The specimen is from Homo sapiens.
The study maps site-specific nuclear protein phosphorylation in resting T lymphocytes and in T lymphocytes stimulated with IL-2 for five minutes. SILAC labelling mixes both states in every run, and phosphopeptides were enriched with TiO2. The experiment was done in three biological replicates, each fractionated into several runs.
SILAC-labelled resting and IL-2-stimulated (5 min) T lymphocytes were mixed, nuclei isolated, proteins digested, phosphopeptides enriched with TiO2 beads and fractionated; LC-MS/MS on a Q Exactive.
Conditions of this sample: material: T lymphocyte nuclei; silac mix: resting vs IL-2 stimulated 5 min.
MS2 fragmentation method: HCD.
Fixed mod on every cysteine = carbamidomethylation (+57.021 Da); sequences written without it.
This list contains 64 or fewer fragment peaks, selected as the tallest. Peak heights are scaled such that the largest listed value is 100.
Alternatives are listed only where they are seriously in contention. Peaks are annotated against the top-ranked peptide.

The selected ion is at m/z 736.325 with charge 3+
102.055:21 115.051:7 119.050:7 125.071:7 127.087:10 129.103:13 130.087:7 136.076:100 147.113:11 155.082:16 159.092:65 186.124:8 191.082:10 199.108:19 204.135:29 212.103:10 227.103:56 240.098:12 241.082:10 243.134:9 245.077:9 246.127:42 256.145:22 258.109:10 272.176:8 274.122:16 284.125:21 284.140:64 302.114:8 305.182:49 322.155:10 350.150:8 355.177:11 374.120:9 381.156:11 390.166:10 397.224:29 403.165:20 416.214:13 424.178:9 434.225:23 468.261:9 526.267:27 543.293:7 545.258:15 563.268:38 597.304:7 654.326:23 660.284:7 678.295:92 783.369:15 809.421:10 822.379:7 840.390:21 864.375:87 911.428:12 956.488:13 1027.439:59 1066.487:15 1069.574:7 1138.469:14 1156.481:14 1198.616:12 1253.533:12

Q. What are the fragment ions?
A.
* 147.11 = y_1
* 204.14 = y_2
* 305.18 = y_3
* 434.23 = y_4
* 563.27 = y_5
* 678.30 = y_6
* 864.38 = y_7
* 1027.44 = y_8
* 1156.48 = y_9
* 1253.53 = y_10
* 115.05 = b_1
* 212.10 = b_2
* 129.10 = y_1-H2O
* 130.09 = y_1-NH3
* 186.12 = y_2-H2O
* 416.21 = y_4-H2O
* 545.26 = y_5-H2O
* 660.28 = y_6-H2O
* 424.18 = y_7-NH3 2+
* 1138.47 = y_9-H2O
* 127.09 = int. GP-CO
* 155.08 = int. GP
* 199.11 = int. PE-CO
* 227.10 = int. PE
* 240.10 = int. EQ-H2O
* 243.13 = int. IE
* 245.08 = int. DE
* 256.15 = int. PW-CO
* 258.11 = int. EQ
* 284.13 = int. EGP
* 284.14 = int. PW
* 302.11 = int. WD
* 322.16 = int. YW-CO
* 350.15 = int. YW
* 374.12 = int. DEE
* 390.17 = int. PEY
* 397.22 = int. PWI
* 526.27 = int. PWIE
* 654.33 = int. PWIEQ
* 783.37 = int. PWIEQE
* 102.06 = imm. E
* 136.08 = imm. Y
* 159.09 = imm. W

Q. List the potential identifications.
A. [+43.0058]-APWIEQEGPEYWDEETGK
Probability: 99%

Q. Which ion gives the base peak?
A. At m/z 136.076 the ion is imm. Y, which denotes the immonium ion of tyrosine.

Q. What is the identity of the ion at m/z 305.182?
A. Peak at m/z 305.182, assigned y_3: the last 3 residues (TGK), charge 1+.

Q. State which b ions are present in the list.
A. b1 and b2.

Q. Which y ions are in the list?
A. y1, y2, y3, y4, y5, y6, y7, y8, y9 and y10.